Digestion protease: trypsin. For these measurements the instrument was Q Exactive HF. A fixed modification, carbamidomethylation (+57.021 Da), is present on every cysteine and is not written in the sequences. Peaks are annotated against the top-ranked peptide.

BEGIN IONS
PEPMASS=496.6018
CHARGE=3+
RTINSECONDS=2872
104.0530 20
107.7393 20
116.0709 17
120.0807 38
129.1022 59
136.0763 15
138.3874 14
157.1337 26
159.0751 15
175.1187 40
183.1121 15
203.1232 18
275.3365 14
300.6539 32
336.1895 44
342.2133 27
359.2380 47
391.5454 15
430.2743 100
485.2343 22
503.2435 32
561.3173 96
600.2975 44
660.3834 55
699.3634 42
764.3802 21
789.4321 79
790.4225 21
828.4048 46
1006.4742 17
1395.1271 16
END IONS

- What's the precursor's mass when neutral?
  1486.784 Da; that is (m/z − 1.00728) times 3.

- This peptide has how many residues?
  A total of 14 residues.

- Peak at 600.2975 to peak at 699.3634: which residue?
  The two peaks differ by 99.0659; this matches valine (V), residue mass 99.0684.

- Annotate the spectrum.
  175.1187 = y_1, 359.2380 = y_3, 430.2743 = y_4, 561.3173 = y_5, 660.3834 = y_6, 789.4321 = y_7, 159.0751 = b_2, 503.2435 = b_5, 600.2975 = b_6, 300.6539 = b_6²⁺, 699.3634 = b_7, 828.4048 = b_8, 342.2133 = y_3-NH3, 485.2343 = b_5-H2O, 104.0530 = M immonium

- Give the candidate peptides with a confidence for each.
  * TGKTDPVEVMAALR: 99%

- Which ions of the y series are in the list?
  y1, y3, y4, y5, y6 and y7.

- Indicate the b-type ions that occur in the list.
  b2, b5, b6, b7 and b8.

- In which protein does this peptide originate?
  hydroxyacylglutathione hydrolase (ASPBRDRAFT_202333, A0A1L9V054), residues 633 to 646.